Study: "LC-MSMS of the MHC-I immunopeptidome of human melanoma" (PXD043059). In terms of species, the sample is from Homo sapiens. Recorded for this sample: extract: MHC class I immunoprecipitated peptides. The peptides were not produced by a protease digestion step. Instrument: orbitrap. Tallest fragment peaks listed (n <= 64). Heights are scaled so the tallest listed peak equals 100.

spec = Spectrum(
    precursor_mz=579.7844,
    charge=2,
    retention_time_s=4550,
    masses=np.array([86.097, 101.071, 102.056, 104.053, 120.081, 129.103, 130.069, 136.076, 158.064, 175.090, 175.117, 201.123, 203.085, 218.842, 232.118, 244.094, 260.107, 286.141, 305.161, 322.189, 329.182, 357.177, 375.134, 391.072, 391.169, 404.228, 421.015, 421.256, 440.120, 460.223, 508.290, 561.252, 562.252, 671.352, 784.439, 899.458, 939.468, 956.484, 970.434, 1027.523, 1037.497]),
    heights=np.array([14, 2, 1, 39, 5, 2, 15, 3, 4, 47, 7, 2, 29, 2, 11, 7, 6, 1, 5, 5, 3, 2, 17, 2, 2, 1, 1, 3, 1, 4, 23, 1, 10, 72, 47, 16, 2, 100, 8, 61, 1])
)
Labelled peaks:
y1 +R 175.117
y2 +F 322.189
y3 +V 421.256
y4 +S 508.290
y5 +Y 671.352
y6 +I 784.439
y7 +D 899.458
y8 +G 956.484
y9 +A 1027.523
b2 +MA 203.085
b3 +G 260.107
b4 +D 375.134
y2-NH3 305.161
y3-NH3 404.228
a2 175.090
internal-AGD 244.094
internal-GDI 286.141
internal-AGDI 357.177
imm(L/I) 86.097
imm(M) 104.053
imm(F) 120.081
imm(Y) 136.076
Best match: MAGDIYSVFR
Probability correct: 0.99
Theoretical neutral mass: 1157.5539 Da | Error: +0.3 ppm | Share of listed intensity explained: 87% | Backbone bonds with an ion: 9 of 9 | Protein match: Perilipin-2 (PLIN2, Q99541) | Species: Homo sapiens | Residues whose order the peaks leave open: none